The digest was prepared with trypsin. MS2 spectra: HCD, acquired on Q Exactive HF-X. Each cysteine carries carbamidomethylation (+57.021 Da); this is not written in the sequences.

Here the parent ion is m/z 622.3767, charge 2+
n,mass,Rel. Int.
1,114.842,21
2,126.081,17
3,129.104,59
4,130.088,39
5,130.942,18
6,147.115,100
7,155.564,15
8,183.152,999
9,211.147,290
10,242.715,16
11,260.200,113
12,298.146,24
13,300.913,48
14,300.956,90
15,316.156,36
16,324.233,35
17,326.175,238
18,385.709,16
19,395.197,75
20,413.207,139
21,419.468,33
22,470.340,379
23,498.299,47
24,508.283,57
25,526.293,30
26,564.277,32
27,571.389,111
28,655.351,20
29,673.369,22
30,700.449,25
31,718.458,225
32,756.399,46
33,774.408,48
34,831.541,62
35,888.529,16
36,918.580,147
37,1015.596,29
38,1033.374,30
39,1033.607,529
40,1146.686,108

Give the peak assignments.
y1-H2O 129.104; y1-NH3 130.088; y1 147.115; a2 183.152; b2 211.147; y2 260.200; internal IDS-H2O 298.146; internal IDS 316.156; internal PIL 324.233; b3 326.175; b4-H2O 395.197; b4 413.207; y4 470.340; a5 498.299; b5-H2O 508.283; b5 526.293; y5 571.389; b6-H2O 655.351; b6 673.369; y6-H2O 700.449; y6 718.458; b7-H2O 756.399; b7 774.408; y7 831.541; y8 918.580; y9-H2O 1015.596; y9 1033.607; y10 1146.686

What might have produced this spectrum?
PIDSIFTPILK
Est. probability: 99%

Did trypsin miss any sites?
None.

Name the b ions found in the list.
b2, b3, b4, b5, b6 and b7.

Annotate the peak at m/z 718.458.
The ion at m/z 718.458 is y6, corresponding to the last 6 residues (FTPILK), charge 1+.